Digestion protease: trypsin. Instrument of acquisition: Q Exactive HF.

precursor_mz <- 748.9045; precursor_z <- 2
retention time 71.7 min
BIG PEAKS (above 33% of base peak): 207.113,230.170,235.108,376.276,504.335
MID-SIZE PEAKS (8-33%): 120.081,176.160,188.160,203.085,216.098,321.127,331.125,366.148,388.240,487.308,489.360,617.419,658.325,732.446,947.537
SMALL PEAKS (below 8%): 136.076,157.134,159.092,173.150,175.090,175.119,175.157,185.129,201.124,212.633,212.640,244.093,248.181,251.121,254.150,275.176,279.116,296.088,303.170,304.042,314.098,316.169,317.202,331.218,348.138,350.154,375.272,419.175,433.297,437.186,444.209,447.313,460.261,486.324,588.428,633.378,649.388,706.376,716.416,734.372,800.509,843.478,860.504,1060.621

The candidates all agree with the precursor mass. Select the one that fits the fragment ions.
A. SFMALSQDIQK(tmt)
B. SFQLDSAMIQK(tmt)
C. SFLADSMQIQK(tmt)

A, peptide SFMALSQDIQK(tmt).

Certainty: 0.99
Peak annotations:
- whole tag, 230.170
- b2, 235.108
- y1, 376.276
- a2, 207.113
- y2, 504.335
- b3, 366.148
- y3, 617.419
- y4, 732.446
- y6, 947.537
- y2-NH3, 487.308
- immonium F, 120.081
- int. SQD, 331.125
- int. MA, 203.085
- int. SQ, 216.098
- int. MA-CO, 175.090
- b4, 437.186
- b3-H2O, 348.138
- int. AL-CO, 157.134
- y5, 860.504
- int. LS, 201.124
- y5-NH3, 843.478
- int. FM, 279.116
- int. QD, 244.093
- y7, 1060.621
- int. FM-CO, 251.121
- int. AL, 185.129
- y2-H2O, 486.324
- b4-H2O, 419.175
- int. LSQD, 444.209
- int. FMA, 350.154
- int. MAL, 316.169